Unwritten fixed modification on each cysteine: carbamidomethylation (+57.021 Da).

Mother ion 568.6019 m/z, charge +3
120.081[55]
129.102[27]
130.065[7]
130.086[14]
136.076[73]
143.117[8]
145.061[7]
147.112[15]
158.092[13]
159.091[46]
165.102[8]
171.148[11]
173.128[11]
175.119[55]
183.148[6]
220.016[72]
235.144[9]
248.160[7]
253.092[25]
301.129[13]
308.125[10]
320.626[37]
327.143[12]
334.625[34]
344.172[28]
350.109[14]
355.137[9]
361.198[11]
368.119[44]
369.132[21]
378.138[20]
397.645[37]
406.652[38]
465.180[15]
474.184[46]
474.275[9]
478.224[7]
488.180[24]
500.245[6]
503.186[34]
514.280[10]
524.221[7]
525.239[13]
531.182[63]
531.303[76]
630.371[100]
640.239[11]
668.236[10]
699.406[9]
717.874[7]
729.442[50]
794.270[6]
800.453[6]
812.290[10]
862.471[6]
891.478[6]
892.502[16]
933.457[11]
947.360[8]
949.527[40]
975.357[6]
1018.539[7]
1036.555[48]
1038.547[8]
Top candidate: HDDYHSGYVVGLWR - 99%
Precursor error: -0.8 ppm; Share of listed intensity explained: 68%; Bond coverage: 12 of 13; From protein: Exported protein 3 (PF3D7_1024800, Q8IJF6); Position in protein: 629-642; Organism: Plasmodium falciparum; Residues whose order the peaks leave open: H1-D2
Labelled peaks:
y5: 630.371
y4: 531.303
immonium Y: 136.076
b4: 531.182
y1: 175.119
y6: 729.442
y9: 1036.555
immonium W: 159.091
b3: 368.119
y8: 949.527
b7++: 406.652
b7-H2O++: 397.645
b5++: 334.625
a4: 503.186
y2-NH3: 344.172
b2: 253.092
b8++: 488.180
b6-H2O++: 369.132
b6++: 378.138
y7: 892.502
b3-H2O: 350.109
YH internal: 301.129
y1-NH3: 158.092
y2: 361.198
b5: 668.236
b7: 812.290
SGY internal: 308.125
y4-NH3: 514.280
y3: 474.275
a8: 947.360
y9-H2O: 1018.539
SG internal: 145.061
b8: 975.357

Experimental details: Sample source (organism): Plasmodium falciparum 3D7. The sample: material: asexual blood-stage parasites (saponin-isolated); genotype: PfCullin-2-cDDHA knock-in (HA-tagged); treatment: bait PfCullin-2-HA; extract: anti-HA immunoprecipitate. The digesting enzyme was trypsin. The measurements used Q Exactive HF as the mass spectrometer and HCD for fragmentation.